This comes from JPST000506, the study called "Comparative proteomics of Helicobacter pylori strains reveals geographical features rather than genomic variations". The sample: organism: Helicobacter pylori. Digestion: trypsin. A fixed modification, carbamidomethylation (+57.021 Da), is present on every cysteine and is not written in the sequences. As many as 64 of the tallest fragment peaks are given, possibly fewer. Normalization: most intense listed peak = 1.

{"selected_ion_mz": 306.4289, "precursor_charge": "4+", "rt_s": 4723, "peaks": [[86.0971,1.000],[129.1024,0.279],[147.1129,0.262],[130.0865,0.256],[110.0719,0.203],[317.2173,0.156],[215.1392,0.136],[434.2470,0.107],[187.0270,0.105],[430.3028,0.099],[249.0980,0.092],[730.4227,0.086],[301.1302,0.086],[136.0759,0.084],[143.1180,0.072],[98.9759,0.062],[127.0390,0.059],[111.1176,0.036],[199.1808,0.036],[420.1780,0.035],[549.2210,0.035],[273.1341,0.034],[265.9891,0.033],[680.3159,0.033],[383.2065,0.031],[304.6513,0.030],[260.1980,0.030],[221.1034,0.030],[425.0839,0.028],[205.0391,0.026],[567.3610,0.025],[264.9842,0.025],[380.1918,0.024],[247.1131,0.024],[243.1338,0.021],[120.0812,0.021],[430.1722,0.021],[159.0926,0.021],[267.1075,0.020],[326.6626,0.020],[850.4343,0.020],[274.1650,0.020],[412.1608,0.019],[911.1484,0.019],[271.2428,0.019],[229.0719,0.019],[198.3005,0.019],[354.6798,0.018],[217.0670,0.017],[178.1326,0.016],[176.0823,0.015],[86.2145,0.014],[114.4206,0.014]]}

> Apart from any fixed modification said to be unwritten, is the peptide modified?
No, none to report.

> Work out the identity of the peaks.
147.1129 is y1+; 260.1980 is y2+; 317.2173 is y3+; 430.3028 is y4+; 567.3610 is y5+; 730.4227 is y6+; 434.2470 is y7++; 129.1024 is y1-H2O+; 130.0865 is y1-NH3+; 199.1808 is a2+; 215.1392 is int(LE-CO); 243.1338 is int(LE); 249.0980 is int(EH-H2O); 267.1075 is int(EH); 273.1341 is int(HY-CO); 301.1302 is int(HY); 380.1918 is int(LEH); 412.1608 is int(EHY-H2O); 430.1722 is int(EHY); 86.0971 is immonium L/I; 110.0719 is immonium H; 136.0759 is immonium Y

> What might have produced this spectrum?
LLEHYHIGIK - 99%

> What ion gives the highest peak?
The identity of the m/z 86.0971 peak is immonium L/I: the immonium ion of leucine or isoleucine.

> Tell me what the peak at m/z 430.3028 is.
The peak at m/z 430.3028 is assigned to y4+, which represents the last 4 residues (IGIK), charge 1+.

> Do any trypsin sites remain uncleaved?
No, none.

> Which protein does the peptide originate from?
Bifunctional protein FolD (folD, A0AAD1DCN9, Helicobacter pylori), residues 159 to 168.